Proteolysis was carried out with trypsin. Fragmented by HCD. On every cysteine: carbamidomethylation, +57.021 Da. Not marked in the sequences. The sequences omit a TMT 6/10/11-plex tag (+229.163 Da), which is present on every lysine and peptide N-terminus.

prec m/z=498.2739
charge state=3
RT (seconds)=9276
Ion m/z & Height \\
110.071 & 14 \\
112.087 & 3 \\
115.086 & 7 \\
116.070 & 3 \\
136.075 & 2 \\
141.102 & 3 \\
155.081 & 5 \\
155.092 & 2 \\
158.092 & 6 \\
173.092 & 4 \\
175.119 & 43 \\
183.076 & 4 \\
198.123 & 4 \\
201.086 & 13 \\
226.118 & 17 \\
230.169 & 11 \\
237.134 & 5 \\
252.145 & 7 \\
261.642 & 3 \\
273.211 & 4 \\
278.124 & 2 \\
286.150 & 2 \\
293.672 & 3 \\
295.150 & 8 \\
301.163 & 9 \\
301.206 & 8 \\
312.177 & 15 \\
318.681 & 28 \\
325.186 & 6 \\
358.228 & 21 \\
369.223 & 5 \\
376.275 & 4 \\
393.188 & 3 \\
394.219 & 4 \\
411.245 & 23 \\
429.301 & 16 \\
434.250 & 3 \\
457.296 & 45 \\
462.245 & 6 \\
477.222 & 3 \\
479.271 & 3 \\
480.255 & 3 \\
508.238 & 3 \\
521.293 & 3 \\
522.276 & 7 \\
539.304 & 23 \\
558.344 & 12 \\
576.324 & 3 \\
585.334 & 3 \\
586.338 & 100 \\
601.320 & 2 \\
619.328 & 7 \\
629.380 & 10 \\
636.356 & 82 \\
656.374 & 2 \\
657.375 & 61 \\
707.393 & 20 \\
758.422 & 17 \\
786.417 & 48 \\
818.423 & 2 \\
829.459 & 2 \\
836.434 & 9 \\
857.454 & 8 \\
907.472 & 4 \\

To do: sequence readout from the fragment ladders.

The precursor sits at m/z 498.2739 with charge 3+, so the neutral mass is 1491.800 Da.

y series, C-terminal end first, starting from the mass of water plus a proton (19.018):
y1 175.119: +156.101 = R
y2 312.177: +137.058 = H
y3 411.245: +99.068 = V
y4 539.304: +128.059 = Q
y5 636.356: +97.052 = P
y6 707.393: +71.037 = A
y7 836.434: +129.041 = E
y8 907.472: +71.038 = A
The whole peptide (MH+) lies 585.34 above the last y ion, matching an open gap

Here is the b series, read from the N-terminus and starting from a proton (1.007):
b1 301.206: +300.199 = A with the terminal +229.16
b2 358.228: +57.022 = G
b3 457.296: +99.068 = V
b4 586.338: +129.042 = E
b5 657.375: +71.037 = A
b6 786.417: +129.042 = E
b7 857.454: +71.037 = A

We match the spectrum to AGVEAEAPQVHR, calculated mass 1491.800 Da.

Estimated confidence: 99%
Peak assignments: 110.071 = imm(H), 112.087 = imm(R-NH3), 158.092 = y1-NH3, 173.092 = internal EA-CO, 175.119 = y1, 183.076 = internal EA-H2O, 198.123 = internal PQ-CO, 201.086 = internal EA, 226.118 = internal PQ, 230.169 = cleaved tag, 237.134 = internal VH, 261.642 = y4-NH3 2+, 273.211 = a1, 295.150 = y2-NH3, 301.206 = b1, 312.177 = y2, 318.681 = y5 2+, 325.186 = internal PQV, 358.228 = b2, 394.219 = y3-NH3, 411.245 = y3, 429.301 = a3, 457.296 = b3, 462.245 = internal PQVH, 521.293 = y4-H2O, 522.276 = y4-NH3, 539.304 = y4, 558.344 = a4, 586.338 = b4, 619.328 = y5-NH3, 629.380 = a5, 636.356 = y5, 657.375 = b5, 707.393 = y6, 758.422 = a6, 786.417 = b6, 818.423 = y7-H2O, 829.459 = a7, 836.434 = y7, 857.454 = b7, 907.472 = y8